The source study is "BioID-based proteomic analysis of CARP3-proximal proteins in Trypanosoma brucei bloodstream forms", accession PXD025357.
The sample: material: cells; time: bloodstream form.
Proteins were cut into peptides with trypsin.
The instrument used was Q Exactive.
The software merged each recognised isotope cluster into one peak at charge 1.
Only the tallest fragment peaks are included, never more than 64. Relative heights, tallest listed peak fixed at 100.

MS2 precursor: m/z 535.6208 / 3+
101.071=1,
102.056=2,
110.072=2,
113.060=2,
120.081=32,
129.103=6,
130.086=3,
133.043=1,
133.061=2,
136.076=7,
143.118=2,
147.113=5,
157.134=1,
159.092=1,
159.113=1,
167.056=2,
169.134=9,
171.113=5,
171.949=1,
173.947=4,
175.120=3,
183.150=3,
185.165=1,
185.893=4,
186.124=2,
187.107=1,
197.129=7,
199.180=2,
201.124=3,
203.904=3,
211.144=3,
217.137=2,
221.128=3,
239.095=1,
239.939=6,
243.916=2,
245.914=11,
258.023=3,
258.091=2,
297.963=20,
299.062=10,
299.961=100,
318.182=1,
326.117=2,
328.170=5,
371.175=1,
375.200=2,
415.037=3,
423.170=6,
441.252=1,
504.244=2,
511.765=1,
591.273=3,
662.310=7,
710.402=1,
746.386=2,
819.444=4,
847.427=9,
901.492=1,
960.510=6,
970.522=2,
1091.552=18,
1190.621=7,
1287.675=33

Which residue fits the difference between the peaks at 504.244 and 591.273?
A residue mass of 87.032, that of serine (S), matches the observed gap of 87.029.

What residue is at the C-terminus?
Residue: lysine (K).

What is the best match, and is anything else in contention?
1. LGFPVMIK(+57.02)ASEGGGGK, probability 0.90

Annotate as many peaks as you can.
y1 +K 147.113
y5 375.200
y6 +E 504.244
y7 +S 591.273
y8 +A 662.310
y9 +K(+57.02) 847.427
y10 +I 960.510
y11 +M 1091.552
y12 +V 1190.621
y15^2 +GFP 746.386
b2 +LG 171.113
b3 +F 318.182
b12 1287.675
y1-H2O 129.103
y1-NH3 130.086
y2-H2O 186.124
y2-NH3 187.107
a2 143.118
internal PVM 328.170
internal PVMI 441.252
imm E 102.056
imm F 120.081

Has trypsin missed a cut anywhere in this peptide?
Missed sites: 0.

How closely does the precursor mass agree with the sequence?
Theoretical m/z 535.6203; mass error +0.8 ppm.